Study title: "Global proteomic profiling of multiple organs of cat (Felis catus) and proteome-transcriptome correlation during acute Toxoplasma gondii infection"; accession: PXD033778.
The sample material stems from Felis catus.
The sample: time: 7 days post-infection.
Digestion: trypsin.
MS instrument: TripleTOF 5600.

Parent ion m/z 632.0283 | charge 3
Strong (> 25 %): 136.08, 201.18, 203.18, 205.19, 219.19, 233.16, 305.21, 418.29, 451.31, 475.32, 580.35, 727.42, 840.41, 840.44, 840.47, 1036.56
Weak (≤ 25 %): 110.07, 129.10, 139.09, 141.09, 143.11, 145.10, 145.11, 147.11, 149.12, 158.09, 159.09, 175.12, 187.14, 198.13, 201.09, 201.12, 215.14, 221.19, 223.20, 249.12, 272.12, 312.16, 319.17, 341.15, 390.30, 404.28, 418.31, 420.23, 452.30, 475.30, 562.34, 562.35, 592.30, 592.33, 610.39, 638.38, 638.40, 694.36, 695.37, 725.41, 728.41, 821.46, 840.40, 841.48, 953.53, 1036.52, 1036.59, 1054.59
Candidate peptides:
#1 [+304.2054]-LGYSDITIFEK[+304.2054] [almost certain]
Modified residues: an iTRAQ 8-plex tag on the N-terminus and an iTRAQ 8-plex tag on K11 | Monoisotopic mass: 1893.0709 Da | Matched intensity: 40% | Backbone bonds with an ion: 10 of 10 | Protein's organism: Felis catus | Observed mass: 1893.063 Da
Annotation: 136.08: imm Y, 305.21: intact tag, 390.30: a1, 418.29: b1, 451.31: y1, 475.32: b2, 562.35: y2-H2O, 580.35: y2, 610.39: a3, 638.38: b3, 725.41: b4, 727.42: y3, 840.44: b5, 953.53: b6, 1036.56: b7-H2O, 1054.59: b7